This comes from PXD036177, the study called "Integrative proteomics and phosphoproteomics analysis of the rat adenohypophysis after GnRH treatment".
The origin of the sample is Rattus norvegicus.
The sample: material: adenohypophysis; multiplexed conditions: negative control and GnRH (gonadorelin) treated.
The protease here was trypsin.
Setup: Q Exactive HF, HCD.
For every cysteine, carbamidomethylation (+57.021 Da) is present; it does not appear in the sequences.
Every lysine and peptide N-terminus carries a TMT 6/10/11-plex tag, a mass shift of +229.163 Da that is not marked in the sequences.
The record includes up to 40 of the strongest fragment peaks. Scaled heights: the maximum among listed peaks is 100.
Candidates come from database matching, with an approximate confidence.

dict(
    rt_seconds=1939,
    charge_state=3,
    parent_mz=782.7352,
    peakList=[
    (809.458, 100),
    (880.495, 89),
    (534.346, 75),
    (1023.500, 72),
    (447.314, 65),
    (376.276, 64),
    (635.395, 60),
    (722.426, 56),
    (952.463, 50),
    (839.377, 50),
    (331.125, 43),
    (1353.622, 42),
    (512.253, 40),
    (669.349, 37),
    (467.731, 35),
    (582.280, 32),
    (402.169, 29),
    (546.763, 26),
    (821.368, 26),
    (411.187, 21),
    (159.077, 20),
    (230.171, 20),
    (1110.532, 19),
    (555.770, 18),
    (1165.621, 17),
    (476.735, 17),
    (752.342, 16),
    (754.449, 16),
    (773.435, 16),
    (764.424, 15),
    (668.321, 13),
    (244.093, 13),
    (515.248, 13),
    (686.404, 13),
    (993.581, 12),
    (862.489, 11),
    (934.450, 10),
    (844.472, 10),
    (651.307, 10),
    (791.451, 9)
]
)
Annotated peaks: y1 376.276, y2 447.314, y3 534.346, y4 635.395, y5 722.426, y6 809.458, y7 880.495, y8 993.581, y10 1165.621, b5 752.342, b6 839.377, b7 952.463, b8 1023.500, b9 1110.532, b12 1353.622, y6-18 791.451, y7-18 862.489, b6-18 821.368, b7-18 934.450, int AS 159.077, int AGD 244.093, int SAGD 331.125, tag ion 230.171
Plausible peptides: {"SCSSTSLASAGDIASSTSAK": 0.99}
Modifications: only the fixed ones
Elemental formula: C89[13C]8H166N24[15N]2O38S
Calculated mass: 2345.1786 Da
Mass error: +2.2 ppm
Cleavages seen: 14 of 19